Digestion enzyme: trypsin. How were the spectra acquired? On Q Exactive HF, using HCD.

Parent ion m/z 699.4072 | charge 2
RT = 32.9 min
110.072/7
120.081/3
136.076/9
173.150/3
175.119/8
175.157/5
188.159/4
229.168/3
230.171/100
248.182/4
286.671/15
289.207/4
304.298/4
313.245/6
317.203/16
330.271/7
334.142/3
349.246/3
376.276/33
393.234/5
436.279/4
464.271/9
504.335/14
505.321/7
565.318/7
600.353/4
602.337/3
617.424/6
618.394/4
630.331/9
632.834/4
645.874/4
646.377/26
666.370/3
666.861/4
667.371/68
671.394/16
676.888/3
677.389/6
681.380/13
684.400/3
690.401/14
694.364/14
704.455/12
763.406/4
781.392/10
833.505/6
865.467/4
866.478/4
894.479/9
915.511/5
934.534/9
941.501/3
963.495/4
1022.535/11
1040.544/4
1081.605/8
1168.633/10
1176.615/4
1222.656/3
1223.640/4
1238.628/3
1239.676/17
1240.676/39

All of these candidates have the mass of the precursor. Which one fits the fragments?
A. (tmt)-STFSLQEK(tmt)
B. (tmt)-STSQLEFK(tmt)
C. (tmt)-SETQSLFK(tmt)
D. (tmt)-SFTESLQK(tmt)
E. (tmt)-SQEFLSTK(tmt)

The answer is D. The b and y ion matches total 7 for A, 4 for B, 4 for C, 14 for D and 4 for E.

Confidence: very high
Peak identities: Imm-F (120.081), cleaved tag (230.171), a1 (289.207), b1 (317.203), y1 (376.276), a2 (436.279), b2 (464.271), y2 (504.335), b3 (565.318), y3 (617.424), a4 (666.370), p-H2O^2+ (690.401), b4 (694.364), y4 (704.455), b5 (781.392), y5 (833.505), a6 (866.478), b6 (894.479), y6 (934.534), b7 (1022.535), y7 (1081.605)